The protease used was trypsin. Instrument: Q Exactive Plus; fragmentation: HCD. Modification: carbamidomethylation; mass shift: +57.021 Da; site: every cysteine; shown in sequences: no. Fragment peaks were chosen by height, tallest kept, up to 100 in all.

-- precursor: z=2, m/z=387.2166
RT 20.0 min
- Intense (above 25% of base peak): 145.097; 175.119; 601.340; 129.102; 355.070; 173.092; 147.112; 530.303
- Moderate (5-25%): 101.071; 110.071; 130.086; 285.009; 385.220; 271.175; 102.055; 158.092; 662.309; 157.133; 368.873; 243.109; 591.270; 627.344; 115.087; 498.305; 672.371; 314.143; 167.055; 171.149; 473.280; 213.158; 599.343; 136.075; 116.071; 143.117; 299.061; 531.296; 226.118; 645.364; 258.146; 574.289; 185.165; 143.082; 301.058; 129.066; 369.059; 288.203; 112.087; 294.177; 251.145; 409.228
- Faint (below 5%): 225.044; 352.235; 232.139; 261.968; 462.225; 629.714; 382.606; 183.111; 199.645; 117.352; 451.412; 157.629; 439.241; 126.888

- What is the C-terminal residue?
  R (arginine).

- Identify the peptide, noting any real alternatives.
  TAAGNAIR
Confidence: very strong, 99%
Runners-up: none found

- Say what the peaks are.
  112.09: Imm-R-NH3; 145.10: a2; 158.09: y1-NH3; 173.09: b2; 175.12: y1; 226.12: b3-H2O; 243.11: int AGN; 271.18: y2-NH3; 288.20: y2; 314.14: int AAGN; 473.28: y4; 530.30: y5; 601.34: y6; 672.37: y7

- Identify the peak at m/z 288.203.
  At m/z 288.203: y2, corresponding to the last 2 residues (IR), charge 1+.

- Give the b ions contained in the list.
  b2.

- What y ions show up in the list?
  y1, y2, y4, y5, y6 and y7.

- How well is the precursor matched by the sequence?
  The m/z should be 387.2169 in theory, so the error is -0.7 ppm.